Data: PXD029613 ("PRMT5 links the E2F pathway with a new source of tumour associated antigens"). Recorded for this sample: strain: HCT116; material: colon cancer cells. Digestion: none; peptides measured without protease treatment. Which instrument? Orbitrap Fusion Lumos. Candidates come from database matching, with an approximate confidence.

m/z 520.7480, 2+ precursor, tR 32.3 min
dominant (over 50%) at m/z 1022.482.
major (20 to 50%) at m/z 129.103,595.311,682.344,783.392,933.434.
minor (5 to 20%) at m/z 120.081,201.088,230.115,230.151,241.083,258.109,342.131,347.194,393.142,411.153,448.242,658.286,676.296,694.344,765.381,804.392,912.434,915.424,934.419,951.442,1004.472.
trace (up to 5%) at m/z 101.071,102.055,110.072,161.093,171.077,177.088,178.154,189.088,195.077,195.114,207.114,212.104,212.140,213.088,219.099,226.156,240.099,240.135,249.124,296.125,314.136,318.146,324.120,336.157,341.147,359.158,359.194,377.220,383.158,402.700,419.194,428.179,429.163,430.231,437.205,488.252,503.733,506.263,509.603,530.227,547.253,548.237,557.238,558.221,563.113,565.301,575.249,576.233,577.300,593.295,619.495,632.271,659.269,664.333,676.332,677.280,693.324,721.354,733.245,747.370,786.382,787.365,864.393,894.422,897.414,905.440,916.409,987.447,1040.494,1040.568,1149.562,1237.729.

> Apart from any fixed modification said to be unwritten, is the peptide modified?
No, there is none to report.

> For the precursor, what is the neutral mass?
Evaluating 2 × (m/z − 1.00728) gives 1039.481 Da.

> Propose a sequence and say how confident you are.
QETSFTKEA
Estimated confidence: near certain, 99%
Close rivals: none found

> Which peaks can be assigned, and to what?
101.071  a1
102.055  immonium E
120.081  immonium F
161.093  int(TS-28)
171.077  int(TS-18)
189.088  int(TS)
201.088  y2-18
212.140  int(TK-18)
219.099  y2
230.115  a2
230.151  int(TK)
240.099  b2-18
241.083  b2-17
249.124  int(FT)
258.109  b2
318.146  int(TSF-18)
336.157  int(TSF)
341.147  b3-18
342.131  b3-17
347.194  y3
359.158  b3
359.194  int(TKE)
377.220  int(FTK)
402.700  b7-18^2
428.179  b4-18
429.163  b4-17
430.231  y4-18
437.205  int(TSFT)
448.242  y4
506.263  int(FTKE)
575.249  b5-18
576.233  b5-17
577.300  y5-18
595.311  y5
664.333  y6-18
676.296  b6-18
677.280  b6-17
682.344  y6
765.381  y7-18
783.392  y7
804.392  b7-18
894.422  y8-18
912.434  y8
933.434  b8-18
934.419  b8-17
951.442  b8
1040.494  parent

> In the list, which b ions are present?
b2, b3 and b8.

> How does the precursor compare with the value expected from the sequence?
The error is -0.7 ppm relative to the theoretical m/z of 520.7484.